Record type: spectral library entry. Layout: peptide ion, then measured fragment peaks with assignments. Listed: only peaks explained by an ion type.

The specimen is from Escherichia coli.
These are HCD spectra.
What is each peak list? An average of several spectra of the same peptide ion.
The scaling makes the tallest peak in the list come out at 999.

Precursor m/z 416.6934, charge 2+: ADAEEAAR
<peaks>
mz 84.045 abund 123 <imm E-H2O>
mz 88.040 abund 70 <imm D>
mz 102.055 abund 154 <imm E>
mz 112.087 abund 95 <imm R-NH3>
mz 115.087 abund 168 <internal AA-CO>
mz 143.081 abund 28 <internal AA>
mz 157.109 abund 30 <y1-H2O>
mz 158.092 abund 139 <y1-NH3>
mz 159.076 abund 782 <a2>
mz 169.061 abund 28 <b2-H2O>
mz 175.119 abund 574 <y1>
mz 187.071 abund 941 <b2>
mz 229.130 abund 87 <y2-NH3>
mz 230.114 abund 80 <a3>
mz 240.098 abund 48 <b3-H2O>
mz 241.082 abund 42 <internal EE-H2O>
mz 246.156 abund 144 <y2>
mz 258.108 abund 180 <b3>
mz 259.093 abund 26 <internal EE>
mz 279.138 abund 28 <y5-H2O++>
mz 298.103 abund 34 <internal DAE-H2O>
mz 300.166 abund 68 <y3-NH3>
mz 316.114 abund 48 <internal DAE>
mz 317.193 abund 498 <y3>
mz 369.141 abund 23 <b4-H2O>
mz 428.225 abund 108 <y4-H2O>
mz 429.209 abund 27 <y4-NH3>
mz 446.235 abund 999 <y4>
mz 557.267 abund 130 <y5-H2O>
mz 575.277 abund 530 <y5>
mz 646.314 abund 732 <y6>
mz 743.331 abund 23 <y7-H2O>
mz 761.340 abund 198 <y7>
</peaks>
Est. probability: 0.99